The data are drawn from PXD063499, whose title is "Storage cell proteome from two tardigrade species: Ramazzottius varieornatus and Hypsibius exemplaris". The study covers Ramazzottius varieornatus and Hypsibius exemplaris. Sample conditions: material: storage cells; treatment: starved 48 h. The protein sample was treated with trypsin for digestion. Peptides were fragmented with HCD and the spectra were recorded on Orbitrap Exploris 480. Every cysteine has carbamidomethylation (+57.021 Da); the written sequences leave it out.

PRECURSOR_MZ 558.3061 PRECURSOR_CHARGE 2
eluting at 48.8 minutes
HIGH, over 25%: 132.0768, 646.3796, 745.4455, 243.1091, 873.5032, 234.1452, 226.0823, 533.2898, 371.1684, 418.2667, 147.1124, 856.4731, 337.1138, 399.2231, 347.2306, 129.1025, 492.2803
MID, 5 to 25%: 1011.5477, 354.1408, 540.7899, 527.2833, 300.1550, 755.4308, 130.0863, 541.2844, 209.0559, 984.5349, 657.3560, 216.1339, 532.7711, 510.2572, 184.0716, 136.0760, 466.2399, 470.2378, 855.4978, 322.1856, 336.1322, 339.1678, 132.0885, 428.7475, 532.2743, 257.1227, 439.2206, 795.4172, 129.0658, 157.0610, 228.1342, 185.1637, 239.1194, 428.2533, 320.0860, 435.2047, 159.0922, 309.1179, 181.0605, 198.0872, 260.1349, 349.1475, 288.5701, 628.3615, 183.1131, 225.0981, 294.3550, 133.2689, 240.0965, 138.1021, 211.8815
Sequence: NQQVIDAISK - 99%
Calculated monoisotopic mass: 1114.5982 Da; Matched intensity: 64%; Observed mass: 1114.598 Da; Order taken from the database: N1-Q2
Fragment assignments:
147.1124  y1 +K
234.1452  y2 +S
347.2306  y3 +I
418.2667  y4 +A
533.2898  y5 +D
646.3796  y6 +I
745.4455  y7 +V
873.5032  y8 +Q
243.1091  b2 +NQ
371.1684  b3 +Q
470.2378  b4 +V
129.1025  y1-H2O
130.0863  y1-NH3
216.1339  y2-H2O
628.3615  y6-H2O
855.4978  y8-H2O
856.4731  y8-NH3
428.2533  y8-H2O²⁺
428.7475  y8-NH3²⁺
984.5349  y9-NH3
492.2803  y9-H2O²⁺
225.0981  b2-H2O
226.0823  b2-NH3
354.1408  b3-NH3
228.1342  QV internal
257.1227  QQ internal
300.1550  IDA internal
399.2231  VIDA internal